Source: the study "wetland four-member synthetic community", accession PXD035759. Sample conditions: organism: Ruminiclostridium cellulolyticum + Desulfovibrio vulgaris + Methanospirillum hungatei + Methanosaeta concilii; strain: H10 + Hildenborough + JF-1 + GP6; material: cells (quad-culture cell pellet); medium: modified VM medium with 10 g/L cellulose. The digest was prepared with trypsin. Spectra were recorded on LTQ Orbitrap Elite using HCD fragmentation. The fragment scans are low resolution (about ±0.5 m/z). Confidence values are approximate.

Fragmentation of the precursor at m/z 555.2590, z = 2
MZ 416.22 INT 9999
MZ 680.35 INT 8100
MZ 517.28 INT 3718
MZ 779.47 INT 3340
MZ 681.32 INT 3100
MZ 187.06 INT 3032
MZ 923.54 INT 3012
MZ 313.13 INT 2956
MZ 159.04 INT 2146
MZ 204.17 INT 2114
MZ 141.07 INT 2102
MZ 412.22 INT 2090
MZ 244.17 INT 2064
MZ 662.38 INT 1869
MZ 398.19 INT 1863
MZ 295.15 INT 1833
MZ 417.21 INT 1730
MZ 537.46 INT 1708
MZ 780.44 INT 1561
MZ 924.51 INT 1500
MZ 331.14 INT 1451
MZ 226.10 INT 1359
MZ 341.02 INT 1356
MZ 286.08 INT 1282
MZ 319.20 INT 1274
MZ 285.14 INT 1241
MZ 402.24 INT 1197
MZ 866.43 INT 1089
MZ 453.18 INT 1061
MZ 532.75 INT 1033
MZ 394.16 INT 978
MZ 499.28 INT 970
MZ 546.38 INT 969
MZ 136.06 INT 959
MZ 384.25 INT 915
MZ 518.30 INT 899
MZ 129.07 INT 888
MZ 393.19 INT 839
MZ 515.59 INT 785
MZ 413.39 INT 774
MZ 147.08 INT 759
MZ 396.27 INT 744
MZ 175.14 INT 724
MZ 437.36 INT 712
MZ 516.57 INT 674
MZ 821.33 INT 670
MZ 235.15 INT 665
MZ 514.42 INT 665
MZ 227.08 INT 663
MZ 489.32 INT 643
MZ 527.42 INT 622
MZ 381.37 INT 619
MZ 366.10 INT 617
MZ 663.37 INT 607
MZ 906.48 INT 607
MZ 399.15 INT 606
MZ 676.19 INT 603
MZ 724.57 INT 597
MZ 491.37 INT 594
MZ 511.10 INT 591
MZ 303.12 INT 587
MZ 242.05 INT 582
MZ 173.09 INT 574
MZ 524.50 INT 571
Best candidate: ADGSVYTPDGK, firm, 99%
Modified residues: none; Formula: C47H72N12O19; Error: -0.2 ppm; Share of listed intensity explained: 70%; Cleavages seen: 9 of 10; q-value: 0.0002; From protein: Peptidase M15B and M15C DD-carboxypeptidase VanY/endolysin (Ccel_3025, B8I8Y5)
Annotated peaks:
416.22	y(4)
680.35	y(6)
517.28	y(5)
779.47	y(7)
681.32	y(6) isotope
187.06	b(2)
923.54	y(9)
313.13	b(4)-H2O
159.04	a(2)
204.17	y(2)
412.22	b(5)-H2O
244.17	b(3)
662.38	y(6)-H2O
398.19	y(4)-H2O
417.21	y(4) isotope
780.44	y(7) isotope
924.51	y(9) isotope
331.14	b(4)
226.10	b(3)-H2O
319.20	y(3)
402.24	a(5)
866.43	y(8)
499.28	y(5)-H2O
546.38	parent-H2O++
136.06	immonium Y
518.30	y(5) isotope
129.07	y(1)-H2O
413.39	b(5)-H2O isotope
147.08	y(1)
303.12	a(4)